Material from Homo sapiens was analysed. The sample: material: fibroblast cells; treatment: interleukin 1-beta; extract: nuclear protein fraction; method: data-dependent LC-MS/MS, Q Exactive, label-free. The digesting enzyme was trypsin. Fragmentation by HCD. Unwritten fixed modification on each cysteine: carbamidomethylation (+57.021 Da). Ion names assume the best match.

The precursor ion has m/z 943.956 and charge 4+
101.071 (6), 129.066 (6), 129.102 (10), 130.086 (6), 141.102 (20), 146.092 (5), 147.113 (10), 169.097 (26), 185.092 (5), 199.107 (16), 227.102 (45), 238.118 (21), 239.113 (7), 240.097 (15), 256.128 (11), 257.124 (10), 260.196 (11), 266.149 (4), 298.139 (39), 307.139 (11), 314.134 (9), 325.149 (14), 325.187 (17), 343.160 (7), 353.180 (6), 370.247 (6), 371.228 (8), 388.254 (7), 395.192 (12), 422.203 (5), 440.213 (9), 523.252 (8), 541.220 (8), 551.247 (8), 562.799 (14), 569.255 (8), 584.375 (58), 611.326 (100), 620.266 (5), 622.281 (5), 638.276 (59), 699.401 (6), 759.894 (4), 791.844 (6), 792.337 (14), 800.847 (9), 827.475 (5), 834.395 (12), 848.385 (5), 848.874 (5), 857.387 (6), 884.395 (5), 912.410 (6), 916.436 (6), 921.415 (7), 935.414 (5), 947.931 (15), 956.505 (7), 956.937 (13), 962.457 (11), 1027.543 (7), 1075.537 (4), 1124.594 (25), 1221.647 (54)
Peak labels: 147.113 is y1 +K | 260.196 is y2 +L | 388.254 is y3 +Q | 584.375 is y5 +PV | 699.401 is y6 +D | 956.505 is y8 +EQ | 1027.543 is y9 +A | 1124.594 is y10 +P | 562.799 is y10++ | 1221.647 is y11 +P | 611.326 is y11++ | 759.894 is y14++ +PEA | 257.124 is b2 +QQ | 800.847 is b14++ | 857.387 is b15++ +I | 921.415 is b17++ +AG | 956.937 is b18++ +A | 129.102 is y1-H2O | 130.086 is y1-NH3 | 370.247 is y3-H2O | 371.228 is y3-NH3 | 239.113 is b2-H2O | 240.097 is b2-NH3 | 353.180 is b3-NH3 | 440.213 is b4-NH3 | 569.255 is b5-NH3 | 422.203 is b7-H2O++ | 791.844 is b14-H2O++ | 792.337 is b14-NH3++ | 848.385 is b15-H2O++ | 848.874 is b15-NH3++ | 884.395 is b16-NH3++ | 912.410 is b17-H2O++ | 947.931 is b18-H2O++ | 101.071 is a1 | 129.066 is internal AG | 141.102 is internal AP-CO | 169.097 is internal AP | 185.092 is internal SP | 199.107 is internal PE-CO | 227.102 is internal PE | 238.118 is internal PAS-H2O | 256.128 is internal PAS | 266.149 is internal APP | 298.139 is internal PEA | 314.134 is internal SPE | 325.187 is internal PVQ | 343.160 is internal PASS | 395.192 is internal PEAP | 523.252 is internal PPAEQ | 638.276 is internal PPAEQD
Peptide: QQLSEM[Oxidation]KSHVEDGDIAGAPASSPEAPPAEQDPVQLK (confidence 90%)
Modifications: oxidation on M6 | Calculated monoisotopic mass: 3771.7898 Da | Explained intensity: 89% | Bond coverage: 15 of 35 | Organism: Homo sapiens | Neutral mass: 3771.795 Da | Order not fixed by the main ion series: L3-D14, A16-G17, P19-S22, P23-A25, E29-Q30, P32-V33